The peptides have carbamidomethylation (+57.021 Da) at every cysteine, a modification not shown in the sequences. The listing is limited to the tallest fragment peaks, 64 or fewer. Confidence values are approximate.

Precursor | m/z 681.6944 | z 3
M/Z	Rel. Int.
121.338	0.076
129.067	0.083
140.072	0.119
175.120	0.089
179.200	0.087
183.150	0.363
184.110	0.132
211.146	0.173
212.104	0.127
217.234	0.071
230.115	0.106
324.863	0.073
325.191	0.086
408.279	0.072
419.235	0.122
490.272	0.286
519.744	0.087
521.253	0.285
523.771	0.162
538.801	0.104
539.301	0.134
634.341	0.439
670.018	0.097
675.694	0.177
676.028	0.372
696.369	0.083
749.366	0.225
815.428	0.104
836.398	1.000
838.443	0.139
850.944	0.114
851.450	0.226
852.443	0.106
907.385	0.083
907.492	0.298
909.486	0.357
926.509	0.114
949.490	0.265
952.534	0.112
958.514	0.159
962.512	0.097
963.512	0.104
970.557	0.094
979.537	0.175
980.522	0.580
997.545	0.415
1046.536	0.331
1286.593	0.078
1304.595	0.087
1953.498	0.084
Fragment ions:
y1: 175.120
y4: 521.253
y5: 634.341
y6: 749.366
y7: 836.398
y8: 949.490
y9: 1046.536
y9++: 523.771
y15++: 815.428
y16++: 850.944
y17++: 907.492
b2: 230.115
b9: 926.509
b10: 997.545
b2-H2O: 212.104
b3-H2O: 325.191
b8-NH3: 838.443
b8-H2O++: 419.235
b9-NH3: 909.486
b10-H2O: 979.537
b10-NH3: 980.522
b10-H2O++: 490.272
b11-H2O++: 538.801
b14-H2O++: 696.369
precursor-H2O+++: 675.694
precursor-NH3+++: 676.028
int(AG): 129.067
int(PI-CO): 183.150
int(PI): 211.146
b11-H2O++ isotope: 539.301
y16++ isotope: 851.450
Putative IDs:
- QTIAGRLDAAPISDLSVCR: 0.99
Modified residues: only the fixed ones; Elemental formula: C85H147N27O29S; Calculated mass: 2042.0579 Da; Explained intensity: 81%; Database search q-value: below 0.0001; Measured neutral mass: 2042.061 Da; Residues whose order the peaks leave open: Q1-T2, G5-A9, S16-C18

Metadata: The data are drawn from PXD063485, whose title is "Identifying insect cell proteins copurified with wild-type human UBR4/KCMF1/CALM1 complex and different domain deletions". The sample under study is from Trichoplusia ni. Recorded for this sample: strain: High Five cells; material: purified recombinant human UBR4/KCMF1/CALM1 complex with copurified insect proteins; extract: HisTrap affinity and size-exclusion purification. Protease used: trypsin. The instrument was Orbitrap Exploris 480, and the fragmentation method was HCD.